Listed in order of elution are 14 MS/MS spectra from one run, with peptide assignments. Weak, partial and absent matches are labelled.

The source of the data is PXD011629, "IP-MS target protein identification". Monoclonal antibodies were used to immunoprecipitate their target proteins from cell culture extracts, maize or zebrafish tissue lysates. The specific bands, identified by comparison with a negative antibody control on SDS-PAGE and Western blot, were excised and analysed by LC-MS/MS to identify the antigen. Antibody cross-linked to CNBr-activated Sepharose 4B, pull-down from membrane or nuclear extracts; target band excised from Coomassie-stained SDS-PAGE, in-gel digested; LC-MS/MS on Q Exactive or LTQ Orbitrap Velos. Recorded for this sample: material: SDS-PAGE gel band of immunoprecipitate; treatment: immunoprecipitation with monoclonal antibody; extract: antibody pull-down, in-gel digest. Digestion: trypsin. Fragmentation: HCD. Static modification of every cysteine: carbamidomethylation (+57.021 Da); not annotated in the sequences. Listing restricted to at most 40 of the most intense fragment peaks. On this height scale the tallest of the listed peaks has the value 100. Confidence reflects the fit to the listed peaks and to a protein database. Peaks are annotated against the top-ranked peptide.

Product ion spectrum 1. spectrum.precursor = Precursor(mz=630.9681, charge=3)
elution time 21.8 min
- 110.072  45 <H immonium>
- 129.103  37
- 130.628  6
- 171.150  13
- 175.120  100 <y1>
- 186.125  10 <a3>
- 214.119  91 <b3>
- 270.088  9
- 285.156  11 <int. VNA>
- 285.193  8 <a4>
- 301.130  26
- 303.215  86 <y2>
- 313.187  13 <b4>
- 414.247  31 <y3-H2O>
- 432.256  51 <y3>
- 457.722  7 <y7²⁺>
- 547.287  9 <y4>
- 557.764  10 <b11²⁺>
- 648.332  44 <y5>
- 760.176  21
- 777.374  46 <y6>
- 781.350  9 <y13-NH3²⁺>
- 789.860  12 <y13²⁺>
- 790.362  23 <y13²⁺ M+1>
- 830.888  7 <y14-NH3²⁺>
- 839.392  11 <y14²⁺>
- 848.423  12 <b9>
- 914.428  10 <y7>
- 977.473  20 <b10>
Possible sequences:
#1 GGVVNAAKEEHETDEKR and a sodium ion in place of a proton (+21.982 Da), position not fixed by the fragments, fairly high
Protein: U2 snRNP-associated SURP motif-containing protein (U2SURP, O15042)

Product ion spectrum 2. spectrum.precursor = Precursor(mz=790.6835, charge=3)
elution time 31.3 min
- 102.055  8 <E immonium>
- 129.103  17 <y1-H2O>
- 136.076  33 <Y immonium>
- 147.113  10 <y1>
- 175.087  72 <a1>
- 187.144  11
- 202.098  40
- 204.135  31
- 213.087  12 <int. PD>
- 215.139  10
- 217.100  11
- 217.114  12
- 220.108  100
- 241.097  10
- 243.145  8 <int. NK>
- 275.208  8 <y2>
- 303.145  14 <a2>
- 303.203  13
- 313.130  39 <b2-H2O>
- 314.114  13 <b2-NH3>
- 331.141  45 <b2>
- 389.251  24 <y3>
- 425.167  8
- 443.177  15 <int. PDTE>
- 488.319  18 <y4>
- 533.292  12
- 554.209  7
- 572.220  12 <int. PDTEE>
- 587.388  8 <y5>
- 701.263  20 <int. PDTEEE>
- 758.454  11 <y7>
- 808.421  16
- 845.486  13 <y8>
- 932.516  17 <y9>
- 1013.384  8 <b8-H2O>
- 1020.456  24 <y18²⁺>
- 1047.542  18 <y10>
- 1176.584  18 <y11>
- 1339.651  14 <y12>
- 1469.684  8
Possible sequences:
#1 W(+15.99)QPDTEEEYEDSSGNVVNKK, medium

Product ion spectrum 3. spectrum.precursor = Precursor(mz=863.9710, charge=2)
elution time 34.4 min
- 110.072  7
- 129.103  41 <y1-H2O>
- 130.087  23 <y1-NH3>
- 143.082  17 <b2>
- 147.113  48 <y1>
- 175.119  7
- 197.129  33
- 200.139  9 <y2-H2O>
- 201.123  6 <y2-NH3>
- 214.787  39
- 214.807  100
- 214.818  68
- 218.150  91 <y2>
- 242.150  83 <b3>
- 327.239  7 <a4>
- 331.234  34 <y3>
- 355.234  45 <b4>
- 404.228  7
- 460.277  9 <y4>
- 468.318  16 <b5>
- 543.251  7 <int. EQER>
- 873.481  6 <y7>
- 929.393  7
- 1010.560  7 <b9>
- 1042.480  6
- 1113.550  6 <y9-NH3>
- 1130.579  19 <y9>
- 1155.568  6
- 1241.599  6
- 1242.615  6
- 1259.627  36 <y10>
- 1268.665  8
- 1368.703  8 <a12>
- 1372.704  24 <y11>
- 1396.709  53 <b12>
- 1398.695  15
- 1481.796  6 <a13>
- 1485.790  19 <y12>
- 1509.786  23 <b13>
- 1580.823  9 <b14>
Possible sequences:
#1 AAVLLEQERQQ(+0.98)EIAK, low
#2 AAVLLEQERQ(+0.98)QEIAK, low
Protein: Splicing factor 3B subunit 2 (SF3B2, Q13435)

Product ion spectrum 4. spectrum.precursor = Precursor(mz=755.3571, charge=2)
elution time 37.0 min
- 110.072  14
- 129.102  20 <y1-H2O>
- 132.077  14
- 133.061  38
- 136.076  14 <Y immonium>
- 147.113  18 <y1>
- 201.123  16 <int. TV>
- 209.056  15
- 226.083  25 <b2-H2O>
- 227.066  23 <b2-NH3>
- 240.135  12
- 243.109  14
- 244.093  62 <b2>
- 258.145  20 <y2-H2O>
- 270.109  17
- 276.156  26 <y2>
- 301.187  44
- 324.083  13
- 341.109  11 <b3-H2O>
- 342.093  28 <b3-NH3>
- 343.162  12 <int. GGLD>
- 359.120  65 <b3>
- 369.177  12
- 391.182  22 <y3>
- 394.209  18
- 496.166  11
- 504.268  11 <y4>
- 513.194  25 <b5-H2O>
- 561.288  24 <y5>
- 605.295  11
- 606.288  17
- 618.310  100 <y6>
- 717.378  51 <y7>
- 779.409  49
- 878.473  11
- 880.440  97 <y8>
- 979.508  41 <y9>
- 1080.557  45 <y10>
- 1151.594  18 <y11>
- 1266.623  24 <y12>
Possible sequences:
#1 N(+0.98)QDATVYVGGLDEK, medium
#2 NQ(+0.98)DATVYVGGLDEK, very low

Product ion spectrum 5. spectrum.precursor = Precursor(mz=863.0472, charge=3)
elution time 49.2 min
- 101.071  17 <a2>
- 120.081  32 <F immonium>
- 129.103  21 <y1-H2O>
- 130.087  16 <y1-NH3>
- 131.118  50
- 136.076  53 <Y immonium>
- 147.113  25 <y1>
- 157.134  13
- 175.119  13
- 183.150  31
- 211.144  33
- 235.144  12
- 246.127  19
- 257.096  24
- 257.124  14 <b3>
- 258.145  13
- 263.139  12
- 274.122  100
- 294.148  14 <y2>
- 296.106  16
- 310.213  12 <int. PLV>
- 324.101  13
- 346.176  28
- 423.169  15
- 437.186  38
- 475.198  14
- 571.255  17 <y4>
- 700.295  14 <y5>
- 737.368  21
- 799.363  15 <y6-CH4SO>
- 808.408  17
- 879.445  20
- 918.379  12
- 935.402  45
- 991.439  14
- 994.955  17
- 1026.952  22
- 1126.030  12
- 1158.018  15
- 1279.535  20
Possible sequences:
#1 GAQAMQFGQPLVFDM(+31.99)AYENYM(+15.99)K, very low

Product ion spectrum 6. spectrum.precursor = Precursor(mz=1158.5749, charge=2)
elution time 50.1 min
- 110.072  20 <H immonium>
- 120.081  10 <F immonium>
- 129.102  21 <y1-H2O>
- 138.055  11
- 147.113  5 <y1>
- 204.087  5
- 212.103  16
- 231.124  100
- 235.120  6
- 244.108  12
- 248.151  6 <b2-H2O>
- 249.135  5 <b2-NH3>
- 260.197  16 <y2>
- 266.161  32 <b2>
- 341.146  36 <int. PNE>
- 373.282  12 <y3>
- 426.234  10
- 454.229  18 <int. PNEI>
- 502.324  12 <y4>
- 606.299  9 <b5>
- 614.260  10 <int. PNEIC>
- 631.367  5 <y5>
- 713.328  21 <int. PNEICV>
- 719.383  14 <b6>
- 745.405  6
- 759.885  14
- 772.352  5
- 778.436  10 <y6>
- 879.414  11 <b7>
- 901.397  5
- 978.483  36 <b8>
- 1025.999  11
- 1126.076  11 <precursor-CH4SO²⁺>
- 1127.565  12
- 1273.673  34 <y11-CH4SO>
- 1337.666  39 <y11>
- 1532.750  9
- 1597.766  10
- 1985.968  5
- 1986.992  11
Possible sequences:
#1 KHPNEICVPM(+15.99)SVEFEELLK with an M+1 precursor, high
Bonds covered: 11 of 18
Protein: Splicing factor 3A subunit 3 (SF3A3, Q12874)

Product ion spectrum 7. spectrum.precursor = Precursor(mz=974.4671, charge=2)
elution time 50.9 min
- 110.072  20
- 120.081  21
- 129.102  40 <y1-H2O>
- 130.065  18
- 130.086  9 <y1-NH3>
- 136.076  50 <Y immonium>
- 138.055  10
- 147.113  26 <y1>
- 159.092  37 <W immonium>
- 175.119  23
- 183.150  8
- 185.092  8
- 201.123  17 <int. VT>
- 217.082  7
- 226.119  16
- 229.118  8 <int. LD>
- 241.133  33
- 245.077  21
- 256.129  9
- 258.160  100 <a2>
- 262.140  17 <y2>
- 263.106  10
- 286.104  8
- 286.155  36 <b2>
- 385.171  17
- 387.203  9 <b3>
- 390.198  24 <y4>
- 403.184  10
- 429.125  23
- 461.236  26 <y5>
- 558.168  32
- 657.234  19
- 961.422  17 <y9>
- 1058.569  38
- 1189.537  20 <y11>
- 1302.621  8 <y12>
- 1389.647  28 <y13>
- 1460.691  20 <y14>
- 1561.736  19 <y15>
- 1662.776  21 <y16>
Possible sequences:
#1 WVTTASLLDYDTVAGADK + a sodium ion in place of a proton (+21.982 Da) (site open), fairly high
Protein: Splicing factor 3B subunit 3 (SF3B3, Q15393)

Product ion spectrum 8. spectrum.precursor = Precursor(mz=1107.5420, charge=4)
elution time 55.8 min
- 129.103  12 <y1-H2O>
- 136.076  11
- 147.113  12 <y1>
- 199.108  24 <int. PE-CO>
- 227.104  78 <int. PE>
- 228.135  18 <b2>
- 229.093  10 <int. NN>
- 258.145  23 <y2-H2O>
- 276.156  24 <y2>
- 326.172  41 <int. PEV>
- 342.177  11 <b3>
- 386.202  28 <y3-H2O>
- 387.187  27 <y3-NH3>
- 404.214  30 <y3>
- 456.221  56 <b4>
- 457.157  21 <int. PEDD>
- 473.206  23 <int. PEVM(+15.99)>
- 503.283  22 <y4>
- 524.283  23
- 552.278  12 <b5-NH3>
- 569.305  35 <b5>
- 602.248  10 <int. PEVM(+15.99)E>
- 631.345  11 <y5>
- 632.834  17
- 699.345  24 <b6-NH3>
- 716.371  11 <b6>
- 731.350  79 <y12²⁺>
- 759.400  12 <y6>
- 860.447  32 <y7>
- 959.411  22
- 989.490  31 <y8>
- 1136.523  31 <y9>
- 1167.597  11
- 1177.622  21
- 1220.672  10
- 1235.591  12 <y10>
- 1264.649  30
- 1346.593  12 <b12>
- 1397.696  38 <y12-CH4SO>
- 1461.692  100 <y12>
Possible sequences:
#1 INNNIFSSPEDDMVVAPVTHVSVTLDGIPEVM(+15.99)ETQQVQEK with an M+1 precursor, fairly high
Bonds covered: 17 of 39
Protein: ETS-related transcription factor Elf-1 (ELF1, P32519)

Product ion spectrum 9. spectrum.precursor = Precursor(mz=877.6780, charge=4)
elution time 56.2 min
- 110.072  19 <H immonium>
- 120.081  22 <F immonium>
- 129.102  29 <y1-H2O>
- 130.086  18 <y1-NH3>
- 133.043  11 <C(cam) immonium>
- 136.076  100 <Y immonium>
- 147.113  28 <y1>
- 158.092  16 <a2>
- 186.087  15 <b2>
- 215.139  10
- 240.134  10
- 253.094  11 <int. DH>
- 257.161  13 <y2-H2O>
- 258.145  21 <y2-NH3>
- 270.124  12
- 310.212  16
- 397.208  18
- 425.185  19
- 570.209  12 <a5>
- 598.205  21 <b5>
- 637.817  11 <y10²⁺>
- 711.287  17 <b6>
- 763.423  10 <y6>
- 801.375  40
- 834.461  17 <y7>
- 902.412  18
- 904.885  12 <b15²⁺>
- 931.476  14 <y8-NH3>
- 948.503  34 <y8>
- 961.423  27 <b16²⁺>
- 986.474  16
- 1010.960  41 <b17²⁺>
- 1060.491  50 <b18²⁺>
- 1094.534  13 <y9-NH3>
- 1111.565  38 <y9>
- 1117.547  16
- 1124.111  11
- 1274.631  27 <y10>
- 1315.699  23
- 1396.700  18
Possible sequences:
#1 NACDHLSGFNVCNRYLVVLYYNANRAFQK with an M+1 precursor, fairly high
Bonds covered: 13 of 28
Protein: Splicing factor 3B subunit 6 (SF3B6, Q9Y3B4)

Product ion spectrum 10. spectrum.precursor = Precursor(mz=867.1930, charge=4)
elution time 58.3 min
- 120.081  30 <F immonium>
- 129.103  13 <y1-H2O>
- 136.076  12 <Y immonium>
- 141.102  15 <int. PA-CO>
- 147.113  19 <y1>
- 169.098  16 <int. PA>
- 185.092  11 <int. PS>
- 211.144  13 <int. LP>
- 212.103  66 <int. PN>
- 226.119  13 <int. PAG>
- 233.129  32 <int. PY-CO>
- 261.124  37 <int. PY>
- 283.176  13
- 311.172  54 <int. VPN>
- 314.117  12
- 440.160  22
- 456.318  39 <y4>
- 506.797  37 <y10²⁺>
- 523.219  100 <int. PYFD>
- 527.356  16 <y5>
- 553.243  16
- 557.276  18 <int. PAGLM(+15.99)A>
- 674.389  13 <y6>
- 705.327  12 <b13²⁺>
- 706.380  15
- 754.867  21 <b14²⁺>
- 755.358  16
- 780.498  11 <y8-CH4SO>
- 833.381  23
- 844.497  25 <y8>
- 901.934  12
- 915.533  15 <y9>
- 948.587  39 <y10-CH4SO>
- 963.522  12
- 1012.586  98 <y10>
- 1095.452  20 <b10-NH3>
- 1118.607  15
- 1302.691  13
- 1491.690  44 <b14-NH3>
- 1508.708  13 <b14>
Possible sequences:
#1 QGPPHIN(+0.98)HDDPSLVPNVPYFDLPAGLM(+15.99)APLVK, medium

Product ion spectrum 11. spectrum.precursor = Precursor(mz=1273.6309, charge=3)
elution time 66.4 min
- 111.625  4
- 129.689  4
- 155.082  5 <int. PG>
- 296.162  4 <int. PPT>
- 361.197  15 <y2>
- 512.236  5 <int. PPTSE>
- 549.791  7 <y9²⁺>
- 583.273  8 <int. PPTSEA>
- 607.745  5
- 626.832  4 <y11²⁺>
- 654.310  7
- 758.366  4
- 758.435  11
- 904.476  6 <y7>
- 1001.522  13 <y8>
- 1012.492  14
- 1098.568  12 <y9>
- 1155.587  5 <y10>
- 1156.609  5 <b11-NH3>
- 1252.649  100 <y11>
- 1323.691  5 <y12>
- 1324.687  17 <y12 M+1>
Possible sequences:
#1 LGQDALLDLSFAYM(+15.99)PPTSEAASSLAPGPPPFGLEWR with an M+1 precursor, low

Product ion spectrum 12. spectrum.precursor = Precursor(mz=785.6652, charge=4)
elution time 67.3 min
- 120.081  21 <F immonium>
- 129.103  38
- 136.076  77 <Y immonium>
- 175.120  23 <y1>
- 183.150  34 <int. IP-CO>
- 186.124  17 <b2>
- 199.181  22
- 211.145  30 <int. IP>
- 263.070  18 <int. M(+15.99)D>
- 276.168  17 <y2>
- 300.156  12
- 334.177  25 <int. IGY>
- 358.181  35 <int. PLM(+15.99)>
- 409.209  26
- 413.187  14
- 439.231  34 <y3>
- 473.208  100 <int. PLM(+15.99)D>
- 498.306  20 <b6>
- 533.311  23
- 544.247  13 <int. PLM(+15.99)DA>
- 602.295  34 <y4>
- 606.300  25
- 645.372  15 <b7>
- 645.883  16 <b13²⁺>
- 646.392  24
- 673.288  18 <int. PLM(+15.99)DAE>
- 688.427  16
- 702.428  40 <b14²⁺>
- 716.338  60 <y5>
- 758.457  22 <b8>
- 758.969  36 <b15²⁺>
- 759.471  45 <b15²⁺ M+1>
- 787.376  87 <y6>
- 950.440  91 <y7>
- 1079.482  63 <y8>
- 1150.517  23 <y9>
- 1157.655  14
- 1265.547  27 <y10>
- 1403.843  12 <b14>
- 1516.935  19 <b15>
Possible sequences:
#1 GKGLAAFLKAIGYLIPLM(+15.99)DAEYANYYTR with an M+1 precursor, fairly high
Bonds covered: 17 of 27

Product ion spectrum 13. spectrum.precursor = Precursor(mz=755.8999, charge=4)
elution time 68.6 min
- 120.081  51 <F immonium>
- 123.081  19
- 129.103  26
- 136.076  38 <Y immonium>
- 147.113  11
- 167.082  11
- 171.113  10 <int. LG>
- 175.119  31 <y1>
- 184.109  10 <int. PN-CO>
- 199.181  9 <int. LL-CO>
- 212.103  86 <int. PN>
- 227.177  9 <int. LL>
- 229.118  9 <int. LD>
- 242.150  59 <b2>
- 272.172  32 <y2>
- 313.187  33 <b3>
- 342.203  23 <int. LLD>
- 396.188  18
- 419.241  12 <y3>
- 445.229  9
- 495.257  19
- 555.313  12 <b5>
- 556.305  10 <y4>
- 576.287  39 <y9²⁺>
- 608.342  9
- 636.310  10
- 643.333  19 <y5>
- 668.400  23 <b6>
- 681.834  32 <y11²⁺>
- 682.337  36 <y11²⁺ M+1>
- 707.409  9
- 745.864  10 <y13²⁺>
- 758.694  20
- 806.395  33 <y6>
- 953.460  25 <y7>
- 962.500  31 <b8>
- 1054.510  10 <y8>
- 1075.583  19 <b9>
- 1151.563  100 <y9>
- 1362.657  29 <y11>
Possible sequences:
#1 IQAIELFM(+15.99)LLDLLGAPNPTFYSHFPR with an M+1 precursor, high
Bonds covered: 17 of 25
Protein: Glutaminyl-peptide cyclotransferase-like protein (QPCTL, Q9NXS2)

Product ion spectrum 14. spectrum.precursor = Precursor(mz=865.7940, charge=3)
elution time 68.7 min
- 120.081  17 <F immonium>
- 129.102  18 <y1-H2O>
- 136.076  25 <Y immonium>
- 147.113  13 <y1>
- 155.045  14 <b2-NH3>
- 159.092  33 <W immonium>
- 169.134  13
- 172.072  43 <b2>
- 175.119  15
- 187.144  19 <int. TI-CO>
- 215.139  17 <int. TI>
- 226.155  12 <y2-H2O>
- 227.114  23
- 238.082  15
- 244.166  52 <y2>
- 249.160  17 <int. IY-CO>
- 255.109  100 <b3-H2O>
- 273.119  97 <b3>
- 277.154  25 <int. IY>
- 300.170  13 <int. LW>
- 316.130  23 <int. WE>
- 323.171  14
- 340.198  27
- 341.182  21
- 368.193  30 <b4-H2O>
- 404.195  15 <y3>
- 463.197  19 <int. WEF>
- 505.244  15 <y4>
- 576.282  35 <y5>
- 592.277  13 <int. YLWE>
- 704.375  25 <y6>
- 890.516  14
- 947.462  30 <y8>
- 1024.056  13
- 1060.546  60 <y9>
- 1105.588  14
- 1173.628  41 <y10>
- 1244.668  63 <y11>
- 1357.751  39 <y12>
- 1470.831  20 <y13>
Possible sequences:
#1 GNTIYLWEFLLALLQDKATCPK with an M+1 precursor, high
Bonds covered: 14 of 21
Protein: ETS-related transcription factor Elf-1 (ELF1, P32519)